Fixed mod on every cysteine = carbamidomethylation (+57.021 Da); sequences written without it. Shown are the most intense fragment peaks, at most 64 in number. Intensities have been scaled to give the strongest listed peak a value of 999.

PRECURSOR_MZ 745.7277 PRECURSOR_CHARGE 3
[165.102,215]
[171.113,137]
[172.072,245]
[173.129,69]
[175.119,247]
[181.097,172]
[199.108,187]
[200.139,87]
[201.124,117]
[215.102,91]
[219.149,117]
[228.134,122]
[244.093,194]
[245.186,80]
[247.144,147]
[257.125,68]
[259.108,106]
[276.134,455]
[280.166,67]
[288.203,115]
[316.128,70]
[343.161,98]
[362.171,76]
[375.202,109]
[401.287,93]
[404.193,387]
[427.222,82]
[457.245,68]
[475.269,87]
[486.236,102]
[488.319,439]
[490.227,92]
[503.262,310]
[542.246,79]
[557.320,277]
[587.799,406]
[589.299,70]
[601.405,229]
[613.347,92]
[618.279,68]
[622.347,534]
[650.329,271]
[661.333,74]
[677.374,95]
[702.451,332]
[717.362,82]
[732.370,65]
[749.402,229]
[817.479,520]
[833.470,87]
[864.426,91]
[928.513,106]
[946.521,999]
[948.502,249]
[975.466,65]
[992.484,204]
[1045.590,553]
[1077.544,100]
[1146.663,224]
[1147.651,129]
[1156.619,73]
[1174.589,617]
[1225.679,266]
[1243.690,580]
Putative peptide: FQQVFVDQPTVEDTISILR
Assignment confidence: 99%
Alternatives: none found
Chemical formula: C101H159N25O32 | Cleavages seen: 16 of 18 | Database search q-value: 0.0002 | Neutral mass: 2234.161 Da
Fragment assignments: 171.113 [internal-PT-CO], 173.129 [internal-TV-CO], 175.119 [y(1)], 181.097 [internal-PT-H2O], 199.108 [internal-PT], 200.139 [internal-QV-CO], 201.124 [internal-TV], 215.102 [internal-VD], 219.149 [internal-VF-CO], 228.134 [internal-QV], 244.093 [internal-DQ], 247.144 [internal-VF], 257.125 [internal-QQ], 259.108 [b(2)-NH3], 276.134 [b(2)], 288.203 [y(2)], 343.161 [internal-VDQ], 362.171 [internal-FVD], 375.202 [internal-QVF], 401.287 [y(3)], 404.193 [b(3)], 427.222 [internal-PTVE], 475.269 [a(4)], 486.236 [b(4)-NH3], 488.319 [y(4)], 490.227 [internal-FVDQ], 503.262 [b(4)], 542.246 [internal-PTVED], 601.405 [y(5)], 613.347 [y(11)-H2O++], 622.347 [y(11)++], 650.329 [b(5)], 677.374 [y(12)-H2O++], 702.451 [y(6)], 732.370 [b(6)-NH3], 749.402 [b(6)], 817.479 [y(7)], 864.426 [b(7)], 928.513 [y(8)-H2O], 946.521 [y(8)], 975.466 [b(8)-NH3], 992.484 [b(8)], 1045.590 [y(9)], 1225.679 [y(11)-H2O], 1243.690 [y(11)]

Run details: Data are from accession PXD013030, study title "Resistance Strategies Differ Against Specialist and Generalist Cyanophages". Conditions of this sample: organism: Synechococcus; treatment: cyanophage infection. The proteins had been digested by trypsin. Instrument used: Q Exactive. Fragmentation used: HCD.